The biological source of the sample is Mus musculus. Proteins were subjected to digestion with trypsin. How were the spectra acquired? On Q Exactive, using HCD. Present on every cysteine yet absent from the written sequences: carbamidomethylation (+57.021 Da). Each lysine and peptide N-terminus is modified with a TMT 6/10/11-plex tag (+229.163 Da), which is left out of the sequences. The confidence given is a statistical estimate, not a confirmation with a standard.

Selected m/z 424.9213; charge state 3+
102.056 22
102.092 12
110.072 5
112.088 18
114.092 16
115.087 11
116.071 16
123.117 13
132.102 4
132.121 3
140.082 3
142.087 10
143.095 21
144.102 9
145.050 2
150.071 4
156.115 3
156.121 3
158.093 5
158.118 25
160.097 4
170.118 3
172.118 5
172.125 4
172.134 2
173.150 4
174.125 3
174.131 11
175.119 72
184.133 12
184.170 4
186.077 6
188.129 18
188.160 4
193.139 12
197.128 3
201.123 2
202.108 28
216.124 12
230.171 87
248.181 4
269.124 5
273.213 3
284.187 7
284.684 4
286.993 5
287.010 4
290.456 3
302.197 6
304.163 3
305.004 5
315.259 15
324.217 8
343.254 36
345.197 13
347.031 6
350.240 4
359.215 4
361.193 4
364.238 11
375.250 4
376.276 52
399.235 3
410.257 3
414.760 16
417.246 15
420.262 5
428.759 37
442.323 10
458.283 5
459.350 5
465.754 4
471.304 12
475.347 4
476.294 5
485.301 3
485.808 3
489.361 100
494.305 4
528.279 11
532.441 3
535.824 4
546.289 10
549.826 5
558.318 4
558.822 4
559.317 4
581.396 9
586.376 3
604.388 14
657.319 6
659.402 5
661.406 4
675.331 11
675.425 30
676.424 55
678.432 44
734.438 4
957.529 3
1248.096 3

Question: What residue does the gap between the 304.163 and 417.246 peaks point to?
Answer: Gap of 113.083 observed, consistent with residue mass 113.084 for leucine or isoleucine (L/I).

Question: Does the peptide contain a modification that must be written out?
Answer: No, there is none to report.

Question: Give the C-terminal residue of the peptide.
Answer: R (arginine).

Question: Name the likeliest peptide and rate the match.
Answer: LVREELER
Estimated probability: 99%

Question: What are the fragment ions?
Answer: 102.056 [immonium E], 112.088 [immonium R-NH3], 158.093 [y1-NH3], 175.119 [y1], 230.171 [whole tag], 304.163 [y2], 315.259 [a1], 343.254 [b1], 364.238 [b4 2+], 399.235 [y3-H2O], 417.246 [y3], 428.759 [b5 2+], 442.323 [b2], 465.754 [y7 2+], 476.294 [b6-H2O 2+], 485.301 [b6 2+], 528.279 [y4-H2O], 546.289 [y4], 549.826 [b7 2+], 581.396 [b3-NH3], 657.319 [y5-H2O], 675.331 [y5]

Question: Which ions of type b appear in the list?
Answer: b1, b2, b4, b5, b6 and b7.